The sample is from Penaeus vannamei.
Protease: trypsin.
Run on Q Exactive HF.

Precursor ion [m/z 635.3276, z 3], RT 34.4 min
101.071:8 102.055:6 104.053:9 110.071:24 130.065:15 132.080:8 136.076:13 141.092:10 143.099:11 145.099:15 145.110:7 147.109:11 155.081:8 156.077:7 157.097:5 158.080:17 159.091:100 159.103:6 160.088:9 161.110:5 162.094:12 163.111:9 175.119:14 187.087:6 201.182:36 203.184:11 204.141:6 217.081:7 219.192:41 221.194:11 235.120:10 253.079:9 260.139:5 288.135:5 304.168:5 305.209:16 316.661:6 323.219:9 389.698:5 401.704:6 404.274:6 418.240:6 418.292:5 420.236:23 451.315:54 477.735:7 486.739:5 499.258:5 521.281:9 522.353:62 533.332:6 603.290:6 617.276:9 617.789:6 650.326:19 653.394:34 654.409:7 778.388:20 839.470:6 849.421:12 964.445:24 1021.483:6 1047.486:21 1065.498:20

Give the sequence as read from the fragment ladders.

Precursor m/z 635.3276 at 3+ works out to 1902.961 Da neutral mass.

Starting from water plus a proton (19.018), the y series reads from the C-terminus:
y1 451.315: +432.297 = K(+304.21)
y2 522.353: +71.038 = A
y3 653.394: +131.041 = M
y4 839.470: +186.076 = W
Step from the last y ion to MH+: 1064.50 = a stretch that the mass alone does not identify

b series, read from the N-terminus, starting from a proton (1.007):
b1 420.236: +419.229 = D with the terminal +304.21
b2 521.281: +101.045 = T
b3 650.326: +129.045 = E
b4 778.388: +128.062 = Q
b5 849.421: +71.033 = A
b6 964.445: +115.024 = D
b7 1065.498: +101.053 = T

matched_peptide = (itraq8)-DTEQADTWMAK(itraq8); calculated_mass = 1902.961 Da.

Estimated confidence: very strong
Identified fragments:
451.315  y1
522.353  y2
653.394  y3
839.470  y4
420.236  b1
521.281  b2
650.326  b3
778.388  b4
849.421  b5
964.445  b6
1065.498  b7
1047.486  b7-18
217.081  internal DT
260.139  internal TW-28
288.135  internal TW
101.071  imm. Q
102.055  imm. E
104.053  imm. M
159.091  imm. W
305.209  cleaved tag